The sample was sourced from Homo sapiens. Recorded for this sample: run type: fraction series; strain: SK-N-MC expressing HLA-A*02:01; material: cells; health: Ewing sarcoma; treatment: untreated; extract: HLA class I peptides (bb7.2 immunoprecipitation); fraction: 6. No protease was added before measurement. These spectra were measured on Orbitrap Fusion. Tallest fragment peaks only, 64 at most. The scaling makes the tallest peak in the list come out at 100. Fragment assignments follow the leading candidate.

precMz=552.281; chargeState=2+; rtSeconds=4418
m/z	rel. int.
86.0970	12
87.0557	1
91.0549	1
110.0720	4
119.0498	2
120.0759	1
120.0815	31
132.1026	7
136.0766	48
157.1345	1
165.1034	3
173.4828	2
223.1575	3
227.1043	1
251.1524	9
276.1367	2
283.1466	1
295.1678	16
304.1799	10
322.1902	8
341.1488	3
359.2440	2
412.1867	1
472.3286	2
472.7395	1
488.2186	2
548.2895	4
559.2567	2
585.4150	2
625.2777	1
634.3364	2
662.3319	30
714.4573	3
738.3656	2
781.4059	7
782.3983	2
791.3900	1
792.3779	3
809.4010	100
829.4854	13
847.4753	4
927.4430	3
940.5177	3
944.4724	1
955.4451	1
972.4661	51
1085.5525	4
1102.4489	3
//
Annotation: imm. L/I = 86.0970; imm. N = 87.0557; imm. H = 110.0720; imm. F = 120.0815; y(1) = 132.1026; imm. Y = 136.0766; a(2) = 223.1575; internal PE = 227.1043; b(2) = 251.1524; y(2) = 295.1678; b(3)-H2O = 304.1799; b(3) = 322.1902; internal PEN = 341.1488; internal APEN = 412.1867; internal PENF = 488.2186; b(5) = 548.2895; a(6) = 634.3364; b(6) = 662.3319; a(7) = 781.4059; b(7)-H2O = 791.3900; b(7)-NH3 = 792.3779; b(7) = 809.4010; a(8) = 944.4724; b(8)-NH3 = 955.4451; b(8) = 972.4661
Likeliest peptide: HLAPENFYI
Reliability: 99%
Runners-up: n/a
Chemical formula: C53H74N12O14
Calculated mass: 1102.5447 Da
Matched intensity: 86%
Bonds covered: 6 of 8
Protein match: Beta-hexosaminidase subunit beta (HEXB, P07686)
Location: 71-79
Species: Homo sapiens
Order not shown by the fragments: H1-L2, P4-E5
Probably mixed in: FQDELIRAI/2 at m/z 552.81, with b(2) = 276.1367; y(3) = 359.2440; y(4) = 472.3286; y(5) = 585.4150; y(6) = 714.4573; y(7) = 829.4854